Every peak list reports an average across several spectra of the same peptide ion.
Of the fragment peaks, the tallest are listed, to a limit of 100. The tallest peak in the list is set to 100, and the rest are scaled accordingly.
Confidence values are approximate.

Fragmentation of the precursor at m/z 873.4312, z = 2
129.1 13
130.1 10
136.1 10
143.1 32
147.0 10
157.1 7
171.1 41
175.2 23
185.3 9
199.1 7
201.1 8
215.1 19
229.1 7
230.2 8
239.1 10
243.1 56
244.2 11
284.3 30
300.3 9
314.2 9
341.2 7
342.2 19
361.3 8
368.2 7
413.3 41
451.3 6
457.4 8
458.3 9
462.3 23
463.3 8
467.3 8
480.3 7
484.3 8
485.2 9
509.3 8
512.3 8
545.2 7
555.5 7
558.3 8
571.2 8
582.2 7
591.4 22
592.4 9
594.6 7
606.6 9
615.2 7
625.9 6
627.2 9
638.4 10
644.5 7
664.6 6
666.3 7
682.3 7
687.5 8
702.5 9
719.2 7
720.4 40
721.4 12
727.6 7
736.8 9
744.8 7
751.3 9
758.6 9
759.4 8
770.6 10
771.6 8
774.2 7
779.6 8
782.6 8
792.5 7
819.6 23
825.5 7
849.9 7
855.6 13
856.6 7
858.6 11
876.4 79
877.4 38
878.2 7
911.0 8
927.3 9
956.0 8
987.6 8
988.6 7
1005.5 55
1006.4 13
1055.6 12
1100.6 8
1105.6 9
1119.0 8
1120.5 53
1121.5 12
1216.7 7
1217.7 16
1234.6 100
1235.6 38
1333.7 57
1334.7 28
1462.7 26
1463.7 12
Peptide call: AVLEVNDEGVEETSVR
ID confidence: very strong, 99%
Mods: none; Molecular formula: C72H120N20O30; Monoisotopic mass: 1744.8479 Da; Explained intensity: 58%; Bond coverage: 13 of 15; Order not shown by the fragments: A1-V2, S14-V15
Annotated peaks:
a_2	143.1
y_1-H2O	157.1
b_2	171.1
y_1	175.2
b_3	284.3
y_3	361.3
b_4	413.3
y_4	462.3
y_4 M+1	463.3
a_5	484.3
b_5	512.3
y_5	591.4
y_5 M+1	592.4
y_6	720.4
y_6 M+1	721.4
y_14-H2O(2+)	779.6
y_7	819.6
y_8	876.4
y_8 M+1	877.4
y_9	1005.5
y_9 M+1	1006.4
y_10	1120.5
y_10 M+1	1121.5
y_11-H2O	1216.7
y_11-NH3	1217.7
y_11	1234.6
y_11 M+1	1235.6
y_12	1333.7
y_12 M+1	1334.7
y_13	1462.7
y_13 M+1	1463.7

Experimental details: The sample material stems from Zea mays. The peptide ions were fragmented by HCD. Fragment tolerance: 0.5 m/z.